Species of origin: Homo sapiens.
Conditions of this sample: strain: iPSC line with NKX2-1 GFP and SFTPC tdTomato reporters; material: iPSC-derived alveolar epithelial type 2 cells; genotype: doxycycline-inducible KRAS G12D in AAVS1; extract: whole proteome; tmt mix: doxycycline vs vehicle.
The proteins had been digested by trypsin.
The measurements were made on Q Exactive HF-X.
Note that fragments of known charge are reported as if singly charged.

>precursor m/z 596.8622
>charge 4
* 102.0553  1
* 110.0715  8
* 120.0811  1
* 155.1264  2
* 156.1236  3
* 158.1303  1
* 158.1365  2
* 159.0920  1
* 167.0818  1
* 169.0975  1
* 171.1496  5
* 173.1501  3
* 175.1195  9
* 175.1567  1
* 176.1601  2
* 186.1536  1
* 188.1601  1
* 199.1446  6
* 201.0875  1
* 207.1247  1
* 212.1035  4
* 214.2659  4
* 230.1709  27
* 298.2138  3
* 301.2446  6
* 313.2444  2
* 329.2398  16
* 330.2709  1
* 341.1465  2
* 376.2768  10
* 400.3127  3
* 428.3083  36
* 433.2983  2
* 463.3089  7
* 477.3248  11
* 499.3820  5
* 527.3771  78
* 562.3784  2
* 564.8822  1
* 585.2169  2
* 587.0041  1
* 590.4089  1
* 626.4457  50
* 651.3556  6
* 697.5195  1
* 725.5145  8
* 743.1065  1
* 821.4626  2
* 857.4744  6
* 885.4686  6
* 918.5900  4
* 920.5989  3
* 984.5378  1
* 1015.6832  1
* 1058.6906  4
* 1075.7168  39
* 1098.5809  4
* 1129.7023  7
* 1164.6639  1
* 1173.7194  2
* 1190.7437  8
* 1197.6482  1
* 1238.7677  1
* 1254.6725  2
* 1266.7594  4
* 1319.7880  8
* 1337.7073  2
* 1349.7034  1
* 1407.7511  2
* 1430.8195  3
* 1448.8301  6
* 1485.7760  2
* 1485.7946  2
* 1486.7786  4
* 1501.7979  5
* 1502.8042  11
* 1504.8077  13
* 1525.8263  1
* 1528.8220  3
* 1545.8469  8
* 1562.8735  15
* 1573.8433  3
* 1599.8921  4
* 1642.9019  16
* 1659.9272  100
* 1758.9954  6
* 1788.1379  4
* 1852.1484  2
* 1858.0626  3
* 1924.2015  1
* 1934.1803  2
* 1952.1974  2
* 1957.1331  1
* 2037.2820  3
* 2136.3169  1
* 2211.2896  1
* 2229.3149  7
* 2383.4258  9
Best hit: (+229.16)-VVVVVPNEEDWK(+229.16)K(+229.16)R
Confidence: confident, 99%
Molecular formula: C101[13C]12H185N24[15N]3O28 | Calculated mass: 2383.4196 Da | Intensity explained: 70% | Bonds covered: 11 of 13 | From protein: Heterogeneous nuclear ribonucleoprotein U-like protein 2 (HNRNPUL2, Q1KMD3) | Taxon: Homo sapiens | Observed mass: 2383.420 Da
Fragment matches:
ion	m/z
E immonium	102.0553
W immonium	159.0920
internal VV-CO	171.1496
y1	175.1195
internal VV	199.1446
internal PN	212.1035
cleaved tag	230.1709
internal VVV	298.2138
a1	301.2446
b1	329.2398
internal PNE	341.1465
a2	400.3127
b2	428.3083
a3	499.3820
b3	527.3771
internal PNEED	585.2169
y10^3+	587.0041
b4	626.4457
a5	697.5195
b5	725.5145
y9-H2O^2+	821.4626
y4-NH3	1058.6906
y4	1075.7168
y5-NH3	1173.7194
y5	1190.7437
y6	1319.7880
y7-H2O	1430.8195
y7	1448.8301
y8-NH3	1545.8469
y8	1562.8735
y9-NH3	1642.9019
y9	1659.9272
y10	1758.9954
y11	1858.0626
y12	1957.1331